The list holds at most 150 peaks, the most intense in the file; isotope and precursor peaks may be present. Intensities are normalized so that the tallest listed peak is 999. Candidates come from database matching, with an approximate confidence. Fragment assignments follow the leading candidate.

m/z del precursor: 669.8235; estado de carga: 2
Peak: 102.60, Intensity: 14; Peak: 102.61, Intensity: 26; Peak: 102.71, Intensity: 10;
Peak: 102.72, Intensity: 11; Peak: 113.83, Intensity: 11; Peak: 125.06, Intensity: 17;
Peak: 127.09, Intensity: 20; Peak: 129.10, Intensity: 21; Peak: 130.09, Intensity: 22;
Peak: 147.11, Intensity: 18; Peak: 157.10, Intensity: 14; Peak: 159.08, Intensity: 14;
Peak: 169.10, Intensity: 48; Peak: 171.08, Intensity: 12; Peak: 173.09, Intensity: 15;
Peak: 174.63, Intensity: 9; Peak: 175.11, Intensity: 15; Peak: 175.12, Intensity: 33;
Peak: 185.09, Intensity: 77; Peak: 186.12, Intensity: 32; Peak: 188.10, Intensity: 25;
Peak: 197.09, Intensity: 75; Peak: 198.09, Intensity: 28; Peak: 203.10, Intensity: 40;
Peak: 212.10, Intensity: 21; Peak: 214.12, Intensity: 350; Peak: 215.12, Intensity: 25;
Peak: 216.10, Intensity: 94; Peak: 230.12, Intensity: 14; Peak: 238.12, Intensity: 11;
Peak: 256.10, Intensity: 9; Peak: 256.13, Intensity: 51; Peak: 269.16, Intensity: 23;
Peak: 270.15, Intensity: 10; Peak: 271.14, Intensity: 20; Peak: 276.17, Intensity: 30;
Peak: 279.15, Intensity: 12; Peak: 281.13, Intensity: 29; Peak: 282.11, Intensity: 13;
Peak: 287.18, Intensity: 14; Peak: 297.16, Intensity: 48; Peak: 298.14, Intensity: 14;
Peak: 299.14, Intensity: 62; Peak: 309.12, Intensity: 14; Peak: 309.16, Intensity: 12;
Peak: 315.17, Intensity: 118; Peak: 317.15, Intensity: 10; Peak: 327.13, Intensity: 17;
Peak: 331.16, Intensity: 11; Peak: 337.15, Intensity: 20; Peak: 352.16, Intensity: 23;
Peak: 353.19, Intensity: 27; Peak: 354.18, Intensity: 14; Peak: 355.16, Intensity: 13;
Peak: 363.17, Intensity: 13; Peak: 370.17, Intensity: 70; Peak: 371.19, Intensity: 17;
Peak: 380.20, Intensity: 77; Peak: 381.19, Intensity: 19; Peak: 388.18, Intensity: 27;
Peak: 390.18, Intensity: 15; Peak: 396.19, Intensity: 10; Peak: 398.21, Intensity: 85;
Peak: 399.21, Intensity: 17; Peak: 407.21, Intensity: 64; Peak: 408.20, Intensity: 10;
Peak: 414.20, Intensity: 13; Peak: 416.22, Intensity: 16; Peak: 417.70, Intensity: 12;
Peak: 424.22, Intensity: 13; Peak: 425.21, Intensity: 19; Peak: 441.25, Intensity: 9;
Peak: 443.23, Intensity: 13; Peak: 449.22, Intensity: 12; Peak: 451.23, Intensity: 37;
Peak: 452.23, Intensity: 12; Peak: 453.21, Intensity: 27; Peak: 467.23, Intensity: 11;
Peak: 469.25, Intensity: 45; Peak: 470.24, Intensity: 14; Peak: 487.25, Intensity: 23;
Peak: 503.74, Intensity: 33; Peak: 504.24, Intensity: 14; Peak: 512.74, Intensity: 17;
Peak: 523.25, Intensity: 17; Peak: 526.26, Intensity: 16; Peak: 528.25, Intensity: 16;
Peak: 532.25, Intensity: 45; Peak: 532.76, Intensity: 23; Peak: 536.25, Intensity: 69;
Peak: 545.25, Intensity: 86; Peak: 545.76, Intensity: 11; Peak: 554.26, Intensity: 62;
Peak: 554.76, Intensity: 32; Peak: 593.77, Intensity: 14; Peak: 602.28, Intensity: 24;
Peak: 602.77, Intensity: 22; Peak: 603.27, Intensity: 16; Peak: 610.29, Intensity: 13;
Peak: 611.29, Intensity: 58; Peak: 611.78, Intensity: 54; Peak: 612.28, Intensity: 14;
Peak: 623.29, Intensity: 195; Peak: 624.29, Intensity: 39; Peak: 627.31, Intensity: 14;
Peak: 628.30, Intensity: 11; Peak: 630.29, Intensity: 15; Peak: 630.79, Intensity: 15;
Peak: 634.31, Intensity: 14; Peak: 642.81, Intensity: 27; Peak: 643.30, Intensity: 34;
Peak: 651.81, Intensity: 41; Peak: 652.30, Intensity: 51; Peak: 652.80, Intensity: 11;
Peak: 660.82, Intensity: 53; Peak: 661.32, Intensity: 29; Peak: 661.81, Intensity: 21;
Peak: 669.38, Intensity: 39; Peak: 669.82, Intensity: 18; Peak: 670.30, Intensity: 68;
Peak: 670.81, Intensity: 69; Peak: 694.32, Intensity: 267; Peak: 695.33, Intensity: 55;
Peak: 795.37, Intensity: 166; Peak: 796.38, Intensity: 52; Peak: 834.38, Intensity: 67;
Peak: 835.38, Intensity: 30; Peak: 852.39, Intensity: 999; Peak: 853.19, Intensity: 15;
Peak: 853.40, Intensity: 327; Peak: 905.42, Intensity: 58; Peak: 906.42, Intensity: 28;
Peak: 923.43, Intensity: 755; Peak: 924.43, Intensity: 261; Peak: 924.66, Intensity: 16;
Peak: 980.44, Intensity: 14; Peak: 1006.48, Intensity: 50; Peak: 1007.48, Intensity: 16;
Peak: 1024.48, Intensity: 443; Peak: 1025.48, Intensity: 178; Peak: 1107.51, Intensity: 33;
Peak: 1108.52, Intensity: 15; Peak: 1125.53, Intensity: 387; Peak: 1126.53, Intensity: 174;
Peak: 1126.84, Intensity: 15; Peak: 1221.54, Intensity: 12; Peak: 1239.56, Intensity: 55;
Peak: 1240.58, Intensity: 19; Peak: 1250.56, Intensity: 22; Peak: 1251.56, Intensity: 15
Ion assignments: 175.12 = y1, 276.17 = y2, 407.21 = y3, 536.25 = y4, 623.29 = y5, 694.32 = y6, 795.37 = y7, 852.39 = y8, 923.43 = y9, 1024.48 = y10, 512.74 = y10^2, 1125.53 = y11, 1239.56 = y12, 214.12 = b2, 315.17 = b3, 416.22 = b4, 487.25 = b5, 390.18 = y3-NH3, 834.38 = y8-H2O, 417.70 = y8-H2O^2, 905.42 = y9-H2O, 453.21 = y9-H2O^2, 503.74 = y10-H2O^2, 1107.51 = y11-H2O, 554.26 = y11-H2O^2, 611.29 = y12-H2O^2, 611.78 = y12-NH3^2, 197.09 = b2-NH3, 297.16 = b3-H2O, 298.14 = b3-NH3, 398.21 = b4-H2O, 469.25 = b5-H2O, 526.26 = b6-H2O, 627.31 = b7-H2O, 628.30 = b7-NH3, 186.12 = a2, 287.18 = a3, 660.82 = parent-H2O^2, 159.08 = internal GT, 173.09 = internal TA, 185.09 = internal TT-H2O, 188.10 = internal NT-CO, 198.09 = internal NT-H2O, 203.10 = internal TT, 212.10 = internal TAG-H2O, 216.10 = internal NT, 230.12 = internal TAG, 331.16 = internal TTAG, 388.18 = internal NTTA, 215.12 = b2 isotope, 504.24 = y10-H2O^2 isotope, 554.76 = y11-H2O^2 isotope, 612.28 = y12-NH3^2 isotope, 624.29 = y5 isotope, 695.33 = y6 isotope, 796.38 = y7 isotope, 853.40 = y8 isotope, 906.42 = y9-H2O isotope, 924.43 = y9 isotope, 1025.48 = y10 isotope, 1108.52 = y11-H2O isotope, 1126.53 = y11 isotope, 1240.58 = y12 isotope
Putative IDs: {"VNTTAGTASEMTR": "confident, 99%"}
Mods: none; Chemical formula: C52H91N17O22S; Share of listed intensity explained: 76%; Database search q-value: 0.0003; Termini: one end was not made by the enzyme; Order not fixed by the main ion series: none

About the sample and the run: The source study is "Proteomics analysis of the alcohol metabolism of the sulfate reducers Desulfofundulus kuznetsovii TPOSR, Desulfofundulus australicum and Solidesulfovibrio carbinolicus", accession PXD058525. Conditions of this sample: material: cells; genotype: wild type; treatment: electron donor: methanol; dose: 20 mM; medium: sulfate basal medium with cobalt and vitamin B12; time: mid-exponential phase. Protease: trypsin. MS/MS on Orbitrap Exploris 480, fragmentation by HCD.